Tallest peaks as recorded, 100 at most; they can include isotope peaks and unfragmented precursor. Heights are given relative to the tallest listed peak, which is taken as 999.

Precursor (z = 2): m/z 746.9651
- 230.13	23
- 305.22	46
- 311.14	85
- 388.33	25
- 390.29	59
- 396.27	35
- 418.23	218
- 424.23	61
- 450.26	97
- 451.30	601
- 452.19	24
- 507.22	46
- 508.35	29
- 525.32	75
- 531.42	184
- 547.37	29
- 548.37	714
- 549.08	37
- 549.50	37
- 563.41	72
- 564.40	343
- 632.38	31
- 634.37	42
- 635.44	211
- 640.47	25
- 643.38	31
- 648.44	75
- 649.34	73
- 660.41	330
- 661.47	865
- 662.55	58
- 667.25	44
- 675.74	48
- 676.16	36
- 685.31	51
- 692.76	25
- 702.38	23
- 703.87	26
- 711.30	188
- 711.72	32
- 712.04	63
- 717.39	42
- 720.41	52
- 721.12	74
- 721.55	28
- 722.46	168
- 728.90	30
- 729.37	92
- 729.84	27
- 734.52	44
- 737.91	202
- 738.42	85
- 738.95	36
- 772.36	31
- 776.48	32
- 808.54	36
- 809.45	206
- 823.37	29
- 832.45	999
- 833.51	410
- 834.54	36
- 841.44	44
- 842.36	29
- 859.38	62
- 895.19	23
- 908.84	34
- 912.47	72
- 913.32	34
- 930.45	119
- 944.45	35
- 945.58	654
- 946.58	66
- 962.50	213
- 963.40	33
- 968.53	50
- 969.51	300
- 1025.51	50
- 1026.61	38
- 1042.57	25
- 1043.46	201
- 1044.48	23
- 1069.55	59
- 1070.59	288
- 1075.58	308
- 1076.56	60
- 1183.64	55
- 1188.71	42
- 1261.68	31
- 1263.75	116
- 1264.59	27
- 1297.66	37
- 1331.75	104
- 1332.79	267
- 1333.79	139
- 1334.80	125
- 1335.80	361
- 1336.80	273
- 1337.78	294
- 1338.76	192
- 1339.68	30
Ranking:
* (tmtpro)-LLEGDLPK(tmtpro) (99%)
Mods: a TMTpro tag on the N-terminus and a TMTpro tag on K8
Elemental formula: C56[13C]14H119N11[15N]4O19
Backbone bonds with an ion: 7 of 7
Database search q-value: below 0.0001
Ions assigned:
y1 +K(tmtpro)	451.30
y2 +P	548.37
y3 +L	661.47
y4 +D	776.48
y5 +G	833.51
y6 +E	962.50
y7 +L	1075.58
b1 +(tmtpro)-L	418.23
b2 +L	531.42
b3 +E	660.41
b4 +G	717.39
b5 +D	832.45
b6 +L	945.58
b7 +P	1042.57
y6-H2O	944.45
a1	390.29
a3	632.38
prec-H2O²⁺	737.91
y1 M+1	452.19
y3 M+1	662.55
y5 M+1	834.54
b6 M+1	946.58
y6 M+1	963.40
y7 M+1	1076.56

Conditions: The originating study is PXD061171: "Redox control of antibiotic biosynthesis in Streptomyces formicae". In terms of species, the sample is from Streptomyces formicae. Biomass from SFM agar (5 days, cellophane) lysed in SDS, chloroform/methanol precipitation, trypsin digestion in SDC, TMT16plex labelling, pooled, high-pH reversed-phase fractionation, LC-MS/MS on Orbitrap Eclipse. Recorded for this sample: material: whole-cell biomass; medium: SFM agar; time: 5 days growth. Cleaved with trypsin. Mass spectrometer Orbitrap Eclipse, fragmentation CID. Fragments were measured at unit resolution, so match them within 0.5 m/z.